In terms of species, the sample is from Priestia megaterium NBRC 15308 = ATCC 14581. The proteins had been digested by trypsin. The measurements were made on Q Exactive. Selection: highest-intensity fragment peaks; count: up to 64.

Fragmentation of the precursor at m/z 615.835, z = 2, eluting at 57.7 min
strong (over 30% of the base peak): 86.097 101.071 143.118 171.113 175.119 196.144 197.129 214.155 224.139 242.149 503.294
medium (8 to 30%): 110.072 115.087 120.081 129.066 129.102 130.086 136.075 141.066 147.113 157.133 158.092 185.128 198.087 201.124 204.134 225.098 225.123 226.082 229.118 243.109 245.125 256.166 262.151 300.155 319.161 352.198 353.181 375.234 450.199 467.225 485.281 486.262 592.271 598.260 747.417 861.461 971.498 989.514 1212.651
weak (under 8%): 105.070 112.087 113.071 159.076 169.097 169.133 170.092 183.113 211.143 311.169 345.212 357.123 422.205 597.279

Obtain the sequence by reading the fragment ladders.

The precursor, m/z 615.835 with charge state 2+, has neutral mass 1229.655 Da.

y-ion ladder, read starting at the C-terminus, from H2O plus a proton (19.018):
y1 175.119: +156.101 = R
y2 262.151: +87.032 = S
y3 375.234: +113.083 = L/I
y4 503.294: +128.060 = Q
y6 747.417: +244.123 = possibly F + P, or L/I + M (order not shown)
y7 861.461: +114.044 = N
y8 989.514: +128.053 = Q
Interval from the last y ion to the full peptide (MH+): 241.15 = possibly L/I + Q (order not shown)

Putting the steps together: [241.15]QN[244.123]QLSR. This is not a full sequence. Any L could be I.

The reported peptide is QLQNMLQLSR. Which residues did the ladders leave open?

The gap of 241.15 is QL, calculated 241.143.
The gap of 244.123 is ML, calculated 244.125.
Peptide mass: 1229.655 Da (calculated).

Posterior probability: 0.99
Ions assigned: 86.097 -> L/I immonium, 175.119 -> y1, 224.139 -> b2-H2O, 101.071 -> a1, 503.294 -> y4, 214.155 -> a2, 242.149 -> b2, 375.234 -> y3, 262.151 -> y2, 861.461 -> y7, 353.181 -> b3-NH3, 225.123 -> b2-NH3, 989.514 -> y8, 747.417 -> y6, 486.262 -> y4-NH3, 243.109 -> internal QN, 467.225 -> b4-NH3, 598.260 -> b5-NH3, 971.498 -> y8-H2O, 352.198 -> b3-H2O, 158.092 -> y1-NH3, 201.124 -> internal LS, 245.125 -> y2-NH3, 485.281 -> y4-H2O, 183.113 -> internal LS-H2O, 112.087 -> R-NH3 immonium, 597.279 -> b5-H2O